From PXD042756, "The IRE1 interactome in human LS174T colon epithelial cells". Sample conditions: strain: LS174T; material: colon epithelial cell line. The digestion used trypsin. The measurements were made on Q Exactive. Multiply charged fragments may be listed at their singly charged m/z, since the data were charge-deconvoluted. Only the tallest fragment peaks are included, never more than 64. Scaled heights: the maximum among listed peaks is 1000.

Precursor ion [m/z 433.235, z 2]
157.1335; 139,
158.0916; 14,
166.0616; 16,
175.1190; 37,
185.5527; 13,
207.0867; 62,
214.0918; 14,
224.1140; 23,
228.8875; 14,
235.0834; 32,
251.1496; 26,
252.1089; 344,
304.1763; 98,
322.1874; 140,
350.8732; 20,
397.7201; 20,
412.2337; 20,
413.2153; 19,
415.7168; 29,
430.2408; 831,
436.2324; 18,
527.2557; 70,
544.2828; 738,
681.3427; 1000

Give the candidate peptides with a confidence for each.
1. AIHNPTGR (prob. 99%)

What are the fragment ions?
a2	157.13
y1-NH3	158.09
y1	175.12
int. HN-CO	224.11
int. IH	251.15
int. HN	252.11
b3-H2O	304.18
b3	322.19
y7^2	397.72
y4-H2O	412.23
y4-NH3	413.22
y4	430.24
b4	436.23
y5-NH3	527.26
y5	544.28
y6	681.34

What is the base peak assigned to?
m/z 681.3427: y6, the last 6 residues (HNPTGR), charge 1+.

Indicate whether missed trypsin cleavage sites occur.
Count: 0.

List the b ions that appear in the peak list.
b3 and b4.

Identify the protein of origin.
Protein arginine N-methyltransferase 5 (PRMT5, O14744), residues 624 to 631.